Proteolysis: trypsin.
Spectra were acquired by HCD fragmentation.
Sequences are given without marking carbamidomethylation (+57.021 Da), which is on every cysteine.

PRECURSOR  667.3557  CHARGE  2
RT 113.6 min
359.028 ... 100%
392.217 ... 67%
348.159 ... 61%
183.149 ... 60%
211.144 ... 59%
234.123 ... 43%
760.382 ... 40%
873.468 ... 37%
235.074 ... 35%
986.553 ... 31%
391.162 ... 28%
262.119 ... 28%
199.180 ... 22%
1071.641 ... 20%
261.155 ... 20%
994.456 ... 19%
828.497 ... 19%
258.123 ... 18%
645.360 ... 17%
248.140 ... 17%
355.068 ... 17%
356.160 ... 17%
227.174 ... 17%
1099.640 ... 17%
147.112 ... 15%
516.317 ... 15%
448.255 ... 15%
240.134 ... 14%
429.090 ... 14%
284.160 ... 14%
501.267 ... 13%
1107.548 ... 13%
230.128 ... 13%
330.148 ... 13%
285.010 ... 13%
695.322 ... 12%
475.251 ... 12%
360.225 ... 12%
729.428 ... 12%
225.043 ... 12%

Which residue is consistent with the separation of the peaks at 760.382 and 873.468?
The match is leucine or isoleucine (L/I): gap 113.086, residue mass 113.084.

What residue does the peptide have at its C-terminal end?
Lysine (K)

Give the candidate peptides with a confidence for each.
M(ox)SILLDGLDVNK
Conf.: high
Not ruled out: none

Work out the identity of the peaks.
y1	147.112
y2	261.155
y3	360.225
y4	475.251
y6	645.360
y7	760.382
y8	873.468
y9	986.553
y10	1099.640
b2	235.074
b3	348.159
b3-CH4SO	284.160
b3-H2O	330.148

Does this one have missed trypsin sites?
No missed sites.